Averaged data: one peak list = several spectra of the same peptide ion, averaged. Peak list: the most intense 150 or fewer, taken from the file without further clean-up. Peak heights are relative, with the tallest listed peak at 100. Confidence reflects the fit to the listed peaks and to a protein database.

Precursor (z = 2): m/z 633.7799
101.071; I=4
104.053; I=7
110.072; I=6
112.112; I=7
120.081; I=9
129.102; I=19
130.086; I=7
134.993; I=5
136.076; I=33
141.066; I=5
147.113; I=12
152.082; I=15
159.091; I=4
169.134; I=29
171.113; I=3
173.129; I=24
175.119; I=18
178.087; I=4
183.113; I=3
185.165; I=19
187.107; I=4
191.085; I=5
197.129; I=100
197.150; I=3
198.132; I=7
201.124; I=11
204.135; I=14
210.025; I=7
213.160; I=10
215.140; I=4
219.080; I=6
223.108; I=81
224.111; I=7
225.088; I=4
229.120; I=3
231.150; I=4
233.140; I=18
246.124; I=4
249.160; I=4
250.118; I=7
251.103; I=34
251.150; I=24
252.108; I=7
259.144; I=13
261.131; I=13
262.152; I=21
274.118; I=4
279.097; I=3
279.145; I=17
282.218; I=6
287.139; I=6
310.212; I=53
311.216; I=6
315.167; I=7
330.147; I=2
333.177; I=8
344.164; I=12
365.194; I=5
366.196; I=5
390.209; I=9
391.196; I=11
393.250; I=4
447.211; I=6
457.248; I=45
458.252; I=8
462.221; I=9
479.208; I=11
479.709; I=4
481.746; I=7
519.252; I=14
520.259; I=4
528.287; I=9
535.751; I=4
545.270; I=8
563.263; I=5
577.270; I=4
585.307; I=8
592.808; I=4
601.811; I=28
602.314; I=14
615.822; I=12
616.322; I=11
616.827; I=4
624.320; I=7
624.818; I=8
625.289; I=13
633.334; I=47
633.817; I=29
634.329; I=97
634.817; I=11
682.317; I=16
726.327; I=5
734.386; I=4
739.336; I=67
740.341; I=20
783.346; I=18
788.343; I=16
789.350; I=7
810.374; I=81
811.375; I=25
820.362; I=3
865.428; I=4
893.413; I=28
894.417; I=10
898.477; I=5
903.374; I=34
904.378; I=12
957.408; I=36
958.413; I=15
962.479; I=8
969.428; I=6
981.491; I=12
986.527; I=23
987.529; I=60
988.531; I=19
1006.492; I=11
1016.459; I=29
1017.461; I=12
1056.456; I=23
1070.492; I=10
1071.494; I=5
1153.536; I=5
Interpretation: SYIDYYEEGK
Assignment confidence: firm
Modified residues: none; Explained intensity: 19%; Cleavages seen: 8 of 9
Marked peaks: {"147.113": "y1", "204.135": "y2", "333.177": "y3", "462.221": "y4", "625.289": "y5", "788.343": "y6", "903.374": "y7", "1016.459": "y8", "251.103": "b2", "129.102": "y1-H2O", "130.086": "y1-NH3", "187.107": "y2-NH3", "315.167": "y3-H2O", "223.108": "a2", "136.076": "imm. Y", "224.111": "a2 iso1", "252.108": "b2 iso1", "789.350": "y6 iso1", "904.378": "y7 iso1", "1017.461": "y8 iso1"}

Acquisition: The material is from Escherichia coli. Note that fragmentation was by HCD.